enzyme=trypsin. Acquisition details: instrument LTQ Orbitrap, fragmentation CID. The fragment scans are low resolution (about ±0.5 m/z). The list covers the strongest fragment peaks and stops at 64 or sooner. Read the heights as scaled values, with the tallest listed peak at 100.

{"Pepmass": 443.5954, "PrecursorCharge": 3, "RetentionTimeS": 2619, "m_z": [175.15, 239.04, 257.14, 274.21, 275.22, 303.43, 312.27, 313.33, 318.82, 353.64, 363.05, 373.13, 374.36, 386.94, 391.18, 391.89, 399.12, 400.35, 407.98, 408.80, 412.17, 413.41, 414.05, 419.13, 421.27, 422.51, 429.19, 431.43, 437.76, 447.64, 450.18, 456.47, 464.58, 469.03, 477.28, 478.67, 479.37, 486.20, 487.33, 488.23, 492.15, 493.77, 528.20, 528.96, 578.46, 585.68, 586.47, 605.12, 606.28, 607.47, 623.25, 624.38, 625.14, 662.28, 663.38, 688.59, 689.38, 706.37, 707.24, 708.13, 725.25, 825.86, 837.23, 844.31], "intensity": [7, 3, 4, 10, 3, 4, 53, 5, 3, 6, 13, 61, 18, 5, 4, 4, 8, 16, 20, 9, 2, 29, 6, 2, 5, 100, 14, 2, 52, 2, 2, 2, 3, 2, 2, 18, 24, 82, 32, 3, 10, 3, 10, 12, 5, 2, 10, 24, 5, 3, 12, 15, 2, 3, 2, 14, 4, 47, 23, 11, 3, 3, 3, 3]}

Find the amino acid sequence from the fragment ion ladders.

For the precursor at m/z 443.5954 in charge state 3+, the neutral mass is 1327.764 Da.

y series, C-terminal end first, starting from the mass of water plus a proton (19.018):
y1 175.15: +156.13 = R
y2 274.21: +99.06 = V
y3 373.13: +98.92 = V
y4 486.20: +113.07 = L/I
y5 623.25: +137.05 = H
Last y -> MH+ (whole peptide): 705.52 = a gap of unknown composition

Stepping through the b ions from the N-terminus, beginning from a proton (1.007):
b2 492.15: +491.14 = possibly D + F, or D + M(+15.99), or M + M, or V + Y, after taking off the terminal +229.16 (order not shown)
b3 605.12: +112.97 = L/I
b4 706.37: +101.25 = T

So far the sequence reads [gap 491.14]LTHLVVR, with masses in place of the unread parts. Read L as L or I.

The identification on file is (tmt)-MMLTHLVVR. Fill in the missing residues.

(tmt)-MM weighs 491.244, for the gap of 491.14.
Total: 1327.767 Da calculated, 1327.764 Da from the precursor.

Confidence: 99%
Peak annotations: y_1 = 175.15, y_2 = 274.21, y_3 = 373.13, y_4 = 486.20, y_5 = 623.25, y_5++ = 312.27, y_6++ = 363.05, y_7++ = 419.13, b_2 = 492.15, b_3 = 605.12, b_4 = 706.37, b_5++ = 422.51, b_6++ = 478.67, b_7++ = 528.20, precursor-H2O+++ = 437.76, y_4 M+1 = 487.33, b_4 M+1 = 707.24